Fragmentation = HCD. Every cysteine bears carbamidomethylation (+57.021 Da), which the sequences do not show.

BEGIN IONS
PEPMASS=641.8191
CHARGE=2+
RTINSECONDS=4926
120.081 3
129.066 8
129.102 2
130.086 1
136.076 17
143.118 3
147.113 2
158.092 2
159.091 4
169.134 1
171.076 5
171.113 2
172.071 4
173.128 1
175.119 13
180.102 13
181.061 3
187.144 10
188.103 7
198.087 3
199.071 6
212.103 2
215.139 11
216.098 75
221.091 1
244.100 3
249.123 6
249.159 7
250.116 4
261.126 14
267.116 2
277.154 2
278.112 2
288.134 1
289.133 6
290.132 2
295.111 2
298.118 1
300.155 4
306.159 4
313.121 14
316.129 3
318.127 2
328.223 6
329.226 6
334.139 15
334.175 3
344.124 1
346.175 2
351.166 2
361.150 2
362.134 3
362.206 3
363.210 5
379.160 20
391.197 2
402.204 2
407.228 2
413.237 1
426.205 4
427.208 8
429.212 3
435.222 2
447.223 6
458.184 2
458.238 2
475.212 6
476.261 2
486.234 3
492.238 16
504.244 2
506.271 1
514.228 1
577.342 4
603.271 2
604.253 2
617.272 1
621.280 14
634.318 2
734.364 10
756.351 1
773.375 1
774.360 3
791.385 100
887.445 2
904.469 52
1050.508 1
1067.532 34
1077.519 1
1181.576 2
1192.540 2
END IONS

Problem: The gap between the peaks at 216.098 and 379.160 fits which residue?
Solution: Gap: 163.062 | Match: tyrosine (Y) | Residue mass: 163.063

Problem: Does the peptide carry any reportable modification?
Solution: No, there is none to report.

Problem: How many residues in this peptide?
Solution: The peptide has 10 residues.

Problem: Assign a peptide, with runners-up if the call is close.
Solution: TNYLGIEWMR, probability 99%

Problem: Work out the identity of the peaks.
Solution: 136.076 -> imm Y | 143.118 -> internal LG-CO | 158.092 -> y1-NH3 | 159.091 -> imm W | 171.113 -> internal LG | 175.119 -> y1 | 188.103 -> a2 | 198.087 -> b2-H2O | 199.071 -> b2-NH3 | 216.098 -> b2 | 249.159 -> internal YL-CO | 250.116 -> internal NY-CO | 277.154 -> internal YL | 278.112 -> internal NY | 288.134 -> internal EW-CO | 289.133 -> y2-NH3 | 290.132 -> internal WM-CO | 298.118 -> internal EW-H2O | 300.155 -> internal GIE | 306.159 -> y2 | 316.129 -> internal EW | 318.127 -> internal WM | 334.175 -> internal YLG | 351.166 -> a3 | 361.150 -> b3-H2O | 362.134 -> b3-NH3 | 379.160 -> b3 | 391.197 -> internal NYL | 413.237 -> internal LGIE | 429.212 -> internal IEW | 486.234 -> internal GIEW | 603.271 -> y4-H2O | 604.253 -> y4-NH3 | 621.280 -> y4 | 734.364 -> y5 | 773.375 -> b7-H2O | 774.360 -> b7-NH3 | 791.385 -> b7 | 887.445 -> y7-NH3 | 904.469 -> y7 | 1050.508 -> y8-NH3 | 1067.532 -> y8 | 1181.576 -> y9

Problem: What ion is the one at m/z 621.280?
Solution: m/z 621.280 is y4: the last 4 residues (EWMR), charge 1+.

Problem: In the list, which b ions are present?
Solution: b2, b3 and b7.